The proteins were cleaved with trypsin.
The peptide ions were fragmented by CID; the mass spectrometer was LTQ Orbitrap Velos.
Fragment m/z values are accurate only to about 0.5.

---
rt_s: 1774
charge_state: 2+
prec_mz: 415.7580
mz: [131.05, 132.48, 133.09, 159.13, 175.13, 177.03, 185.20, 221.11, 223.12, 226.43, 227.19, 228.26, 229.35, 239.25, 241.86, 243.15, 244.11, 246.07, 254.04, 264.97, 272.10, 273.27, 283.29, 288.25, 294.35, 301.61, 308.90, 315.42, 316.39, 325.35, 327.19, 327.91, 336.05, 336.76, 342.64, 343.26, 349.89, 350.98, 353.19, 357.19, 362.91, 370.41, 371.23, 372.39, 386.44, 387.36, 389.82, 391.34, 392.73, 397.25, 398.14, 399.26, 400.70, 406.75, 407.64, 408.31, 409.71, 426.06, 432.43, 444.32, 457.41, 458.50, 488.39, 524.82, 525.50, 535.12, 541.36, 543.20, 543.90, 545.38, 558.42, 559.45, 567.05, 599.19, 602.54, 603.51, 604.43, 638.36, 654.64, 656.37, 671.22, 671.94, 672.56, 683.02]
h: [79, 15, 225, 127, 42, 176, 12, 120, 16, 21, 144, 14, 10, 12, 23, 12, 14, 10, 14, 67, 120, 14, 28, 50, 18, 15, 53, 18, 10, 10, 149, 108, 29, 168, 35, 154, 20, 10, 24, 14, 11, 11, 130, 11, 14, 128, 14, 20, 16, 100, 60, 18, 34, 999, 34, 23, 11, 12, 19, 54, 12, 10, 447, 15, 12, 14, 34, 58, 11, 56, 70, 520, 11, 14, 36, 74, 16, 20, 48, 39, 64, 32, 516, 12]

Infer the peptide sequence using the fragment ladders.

Precursor record: m/z 415.7580 | charge 2+ | neutral mass 829.501 Da.

Reading the y ions from the C-terminus, with water plus a proton (19.018) as the start:
y1 175.13: +156.11 = R
y2 288.25: +113.12 = L/I
y3 387.36: +99.11 = V
y4 488.39: +101.03 = T
y5 559.45: +71.06 = A
y6 672.56: +113.11 = L/I
From the last y ion up to MH+: 157.95 = possibly A + S, or G + T

We read the b series from the N-terminus, starting from a proton (1.007):
b2 159.13: +158.12 = possibly A + S, or G + T
b3 272.10: +112.97 = L/I
b4 343.26: +71.16 = A
b5 444.32: +101.06 = T
b7 656.37: +212.05 = possibly D + P, or L/I + V
Step from the last b ion to MH+ less water: 156.13 = R

So far the sequence reads [gap 158.12]LATVLR, with masses in place of the unread parts. L = Leu or Ile.

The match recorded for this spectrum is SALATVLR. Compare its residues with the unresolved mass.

SA weighs 158.069, for the gap of 158.12.
Its calculated mass is 829.502 Da, and the precursor gives 829.501.

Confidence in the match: 0.99
Ions assigned: 406.75 [prec-H2O++] | 559.45 [y5] | 672.56 [y6] | 488.39 [y4] | 336.76 [y6++] | 343.26 [b4] | 387.36 [y3] | 159.13 [b2] | 272.10 [b3] | 327.91 [y6-H2O++] | 131.05 [a2] | 444.32 [b5] | 288.25 [y2] | 175.13 [y1] | 656.37 [b7] | 541.36 [y5-H2O] | 638.36 [b7-H2O]